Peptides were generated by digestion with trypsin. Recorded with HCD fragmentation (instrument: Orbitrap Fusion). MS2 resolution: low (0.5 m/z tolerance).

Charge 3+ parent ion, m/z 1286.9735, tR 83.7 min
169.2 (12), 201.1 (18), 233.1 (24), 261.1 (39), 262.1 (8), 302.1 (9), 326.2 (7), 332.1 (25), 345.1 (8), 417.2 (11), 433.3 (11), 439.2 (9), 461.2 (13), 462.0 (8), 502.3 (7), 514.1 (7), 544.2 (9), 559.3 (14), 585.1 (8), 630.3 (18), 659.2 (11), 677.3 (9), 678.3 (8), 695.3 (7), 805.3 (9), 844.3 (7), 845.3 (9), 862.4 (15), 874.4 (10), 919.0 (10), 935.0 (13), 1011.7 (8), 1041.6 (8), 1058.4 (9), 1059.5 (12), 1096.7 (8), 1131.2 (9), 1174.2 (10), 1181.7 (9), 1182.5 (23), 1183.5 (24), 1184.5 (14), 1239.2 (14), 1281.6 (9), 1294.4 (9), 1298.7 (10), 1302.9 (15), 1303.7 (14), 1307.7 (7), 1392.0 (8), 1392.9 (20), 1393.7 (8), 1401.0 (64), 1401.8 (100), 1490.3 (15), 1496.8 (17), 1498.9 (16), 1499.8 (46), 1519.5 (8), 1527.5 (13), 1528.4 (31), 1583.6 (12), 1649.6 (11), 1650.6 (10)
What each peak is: 233.1 a2+; 261.1 b2+; 332.1 b3+; 461.2 b4+; 502.3 y4+; 544.2 b5-H2O+; 559.3 y5+; 630.3 y6+; 659.2 b6-H2O+; 677.3 b6+; 805.3 b7+; 844.3 b8-H2O+; 845.3 b8-NH3+; 862.4 b8+; 874.4 y8+; 1058.4 b10+; 1131.2 y21++; 1181.7 y22++; 1182.5 y11+ or b22++; 1281.6 b24++; 1302.9 y24++; 1401.0 y26++; 1496.8 b14+; 1498.9 y28++; 1527.5 y29++
Leading candidate: FLAETDQGPVPVEITAVEDDHVVVDGNHMLAGQNLK isolated at M+1, probability 65% or FLAETDQGPVPVEITAVEDDHVVVDGN(+0.98)HMLAGQNLK, probability 20%
Measured neutral mass: 3857.899 Da (M+1 peak)